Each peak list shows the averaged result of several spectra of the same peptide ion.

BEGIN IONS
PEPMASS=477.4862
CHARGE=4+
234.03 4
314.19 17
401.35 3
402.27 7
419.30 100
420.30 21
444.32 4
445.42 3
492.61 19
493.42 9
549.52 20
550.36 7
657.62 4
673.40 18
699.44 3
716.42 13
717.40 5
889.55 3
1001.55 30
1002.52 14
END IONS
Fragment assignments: 419.30: y(3) | 716.42: b(6) | 1001.55: b(9) | 401.35: y(3)-H2O | 402.27: y(3)-NH3 | 889.55: y(7)-NH3 | 699.44: b(6)-NH3 | 420.30: y(3) 13C | 717.40: b(6) 13C | 1002.52: b(9) 13C
Likeliest peptide: DNVLHHLGDPNFEMIR (0.90)
Modified residues: none; Molecular formula: C83H127N25O25S; Calculated monoisotopic mass: 1905.9156 Da; Bonds covered: 3 of 15; Residues the ladder does not order: D1-H6, L7-D9, P10-E13, M14-R16

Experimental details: The sample derives from Zea mays. The method of fragmentation was HCD. Fragment masses are of low resolution, good to about 0.5 m/z.